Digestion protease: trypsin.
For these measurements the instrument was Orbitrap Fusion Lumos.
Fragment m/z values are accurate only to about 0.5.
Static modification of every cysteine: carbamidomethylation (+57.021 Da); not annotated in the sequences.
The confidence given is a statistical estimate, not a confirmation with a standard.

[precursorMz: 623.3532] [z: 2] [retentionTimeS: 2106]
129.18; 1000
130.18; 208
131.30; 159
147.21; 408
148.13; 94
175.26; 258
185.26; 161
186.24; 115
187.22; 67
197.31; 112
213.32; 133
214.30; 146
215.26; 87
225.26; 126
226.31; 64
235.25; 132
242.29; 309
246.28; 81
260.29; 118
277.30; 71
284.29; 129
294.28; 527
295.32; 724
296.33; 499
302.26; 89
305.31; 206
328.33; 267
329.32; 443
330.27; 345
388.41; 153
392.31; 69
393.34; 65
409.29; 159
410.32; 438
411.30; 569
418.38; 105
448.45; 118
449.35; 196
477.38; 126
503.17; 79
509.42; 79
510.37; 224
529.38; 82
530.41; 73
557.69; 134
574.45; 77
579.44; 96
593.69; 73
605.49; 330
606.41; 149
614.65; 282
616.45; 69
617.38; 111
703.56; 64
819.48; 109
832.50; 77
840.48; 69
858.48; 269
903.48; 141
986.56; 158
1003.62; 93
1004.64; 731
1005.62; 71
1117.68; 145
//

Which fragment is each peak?
| m/z | ion |
|---|---|
| 147.21 | y1 |
| 260.29 | y2 |
| 388.41 | y3 |
| 574.45 | y5 |
| 703.56 | y6 |
| 832.50 | y7 |
| 903.48 | y8 |
| 1004.64 | y9 |
| 1117.68 | y10 |
| 242.29 | b2 |
| 858.48 | b8 |
| 986.56 | b9 |
| 129.18 | y1-H2O |
| 225.26 | b2-NH3 |
| 840.48 | b8-H2O |
| 214.30 | a2 |
| 614.65 | parent-H2O 2+ |
| 1005.62 | y9 M+1 |

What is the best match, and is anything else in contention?
KLTAEEADKIK - 99%